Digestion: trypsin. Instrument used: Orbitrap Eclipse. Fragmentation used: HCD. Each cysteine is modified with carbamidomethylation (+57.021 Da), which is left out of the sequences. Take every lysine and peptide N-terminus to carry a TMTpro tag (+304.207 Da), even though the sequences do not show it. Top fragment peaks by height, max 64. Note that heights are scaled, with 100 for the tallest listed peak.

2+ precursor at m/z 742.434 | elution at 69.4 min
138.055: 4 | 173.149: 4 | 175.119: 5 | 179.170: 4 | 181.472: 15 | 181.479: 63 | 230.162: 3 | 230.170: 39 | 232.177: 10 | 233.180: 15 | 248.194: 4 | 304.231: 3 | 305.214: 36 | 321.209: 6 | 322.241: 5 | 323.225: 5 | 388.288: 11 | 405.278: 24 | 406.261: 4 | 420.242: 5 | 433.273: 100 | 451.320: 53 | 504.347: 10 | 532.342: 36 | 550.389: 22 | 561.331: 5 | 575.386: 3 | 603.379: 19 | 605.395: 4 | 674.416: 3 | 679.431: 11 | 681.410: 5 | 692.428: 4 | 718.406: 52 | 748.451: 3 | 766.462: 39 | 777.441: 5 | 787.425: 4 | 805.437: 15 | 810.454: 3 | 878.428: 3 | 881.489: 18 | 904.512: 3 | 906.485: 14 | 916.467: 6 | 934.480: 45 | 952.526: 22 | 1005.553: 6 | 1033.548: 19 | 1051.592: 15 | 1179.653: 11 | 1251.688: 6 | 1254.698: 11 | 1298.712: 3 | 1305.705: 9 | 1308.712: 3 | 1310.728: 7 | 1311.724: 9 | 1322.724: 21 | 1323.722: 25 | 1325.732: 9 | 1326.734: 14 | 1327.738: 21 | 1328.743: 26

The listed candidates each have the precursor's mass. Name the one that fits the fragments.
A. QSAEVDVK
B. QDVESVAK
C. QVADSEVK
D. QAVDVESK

Option C: QVADSEVK. Matched b and y ions per candidate: 6 for A, 4 for B, 14 for C and 8 for D.

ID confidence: very strong
Explained peaks:
451.320,y1
550.389,y2
679.431,y3
766.462,y4
881.489,y5
952.526,y6
1051.592,y7
433.273,b1
532.342,b2
603.379,b3
718.406,b4
805.437,b5
934.480,b6
1033.548,b7
748.451,y4-H2O
787.425,b5-H2O
916.467,b6-H2O
405.278,a1
504.347,a2
575.386,a3
777.441,a5
906.485,a6
1005.553,a7
305.214,whole tag